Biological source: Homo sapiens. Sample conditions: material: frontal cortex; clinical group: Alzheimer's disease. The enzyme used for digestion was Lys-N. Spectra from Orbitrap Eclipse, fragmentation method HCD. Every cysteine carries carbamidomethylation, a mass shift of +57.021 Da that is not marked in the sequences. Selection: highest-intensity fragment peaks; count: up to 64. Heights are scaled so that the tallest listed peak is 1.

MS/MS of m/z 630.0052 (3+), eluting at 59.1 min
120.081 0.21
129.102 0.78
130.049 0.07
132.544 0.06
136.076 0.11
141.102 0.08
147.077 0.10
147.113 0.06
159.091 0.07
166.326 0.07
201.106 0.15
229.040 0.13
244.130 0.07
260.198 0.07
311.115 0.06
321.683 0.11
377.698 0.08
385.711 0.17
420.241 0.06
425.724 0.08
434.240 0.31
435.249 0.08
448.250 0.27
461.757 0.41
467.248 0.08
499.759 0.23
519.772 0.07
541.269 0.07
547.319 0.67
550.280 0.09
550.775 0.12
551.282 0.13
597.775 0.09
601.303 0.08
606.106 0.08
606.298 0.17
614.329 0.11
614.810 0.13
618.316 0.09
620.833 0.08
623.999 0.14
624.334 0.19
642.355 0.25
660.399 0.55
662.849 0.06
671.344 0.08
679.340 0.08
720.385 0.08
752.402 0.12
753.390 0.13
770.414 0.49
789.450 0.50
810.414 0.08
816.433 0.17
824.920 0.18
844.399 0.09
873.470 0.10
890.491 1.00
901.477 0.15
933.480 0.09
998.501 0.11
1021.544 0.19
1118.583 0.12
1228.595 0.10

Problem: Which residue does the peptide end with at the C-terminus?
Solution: S (serine).

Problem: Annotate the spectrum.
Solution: 448.250 -> y4, 547.319 -> y5 +V, 660.399 -> y6 +I, 789.450 -> y7 +E, 890.491 -> y8 +T, 1021.544 -> y9 +M, 1118.583 -> y10 +P, 642.355 -> b5, 321.683 -> b5++, 770.414 -> b6 +Q, 385.711 -> b6++, 434.240 -> b7++ +P, 998.501 -> b8 +M, 499.759 -> b8++, 550.280 -> b9++ +T, 1228.595 -> b10 +E, 614.810 -> b10++, 671.344 -> b11++ +I, 873.470 -> y8-NH3, 551.282 -> y10-NH3++, 752.402 -> b6-H2O, 753.390 -> b6-NH3, 425.724 -> b7-NH3++, 541.269 -> b9-H2O++, 623.999 -> p-H2O+++, 624.334 -> p-NH3+++

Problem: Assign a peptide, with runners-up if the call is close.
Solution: KERLDQPMTEIVSRVS, probability 0.99

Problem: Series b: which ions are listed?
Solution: b5, b6, b7, b8, b9, b10 and b11.

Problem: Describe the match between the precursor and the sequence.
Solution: Theory gives m/z 630.0034; the error is then +2.8 ppm.

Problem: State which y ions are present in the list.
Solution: y4, y5, y6, y7, y8, y9 and y10.